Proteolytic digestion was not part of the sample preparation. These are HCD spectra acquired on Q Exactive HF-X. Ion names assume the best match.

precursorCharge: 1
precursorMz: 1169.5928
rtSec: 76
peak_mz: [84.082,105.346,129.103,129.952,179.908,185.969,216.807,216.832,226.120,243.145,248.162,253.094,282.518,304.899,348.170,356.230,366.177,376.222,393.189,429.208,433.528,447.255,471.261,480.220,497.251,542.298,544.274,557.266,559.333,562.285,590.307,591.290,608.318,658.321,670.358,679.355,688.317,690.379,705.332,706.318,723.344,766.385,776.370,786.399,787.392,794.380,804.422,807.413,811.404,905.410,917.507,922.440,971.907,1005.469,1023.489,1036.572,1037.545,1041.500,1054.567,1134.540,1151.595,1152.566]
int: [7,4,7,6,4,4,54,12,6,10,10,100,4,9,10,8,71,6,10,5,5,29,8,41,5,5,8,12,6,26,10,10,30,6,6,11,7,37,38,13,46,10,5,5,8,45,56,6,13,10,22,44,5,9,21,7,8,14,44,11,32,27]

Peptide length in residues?
A total of 10 residues.

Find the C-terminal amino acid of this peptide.
K = lysine.

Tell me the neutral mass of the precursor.
1168.586 Da, calculated as (m/z − 1.00728) × 1.

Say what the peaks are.
84.082 -> immonium K-NH3; 129.103 -> y1-H2O; 243.145 -> NK internal; 248.162 -> y2; 253.094 -> b2; 356.230 -> INK internal; 366.177 -> b3; 376.222 -> y3; 429.208 -> NKDA internal; 447.255 -> y4; 471.261 -> INKD internal; 480.220 -> b4; 544.274 -> y5-H2O; 562.285 -> y5; 590.307 -> b5-H2O; 591.290 -> b5-NH3; 608.318 -> b5; 690.379 -> y6; 705.332 -> b6-H2O; 706.318 -> b6-NH3; 723.344 -> b6; 766.385 -> a7; 776.370 -> b7-H2O; 787.392 -> y7-NH3; 794.380 -> b7; 804.422 -> y7; 905.410 -> b8-NH3; 917.507 -> y8; 922.440 -> b8; 1005.469 -> b9-H2O; 1023.489 -> b9; 1037.545 -> y9-NH3; 1054.567 -> y9; 1152.566 -> prec-NH3

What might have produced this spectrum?
DHINKDAQTK
Match probability: 0.99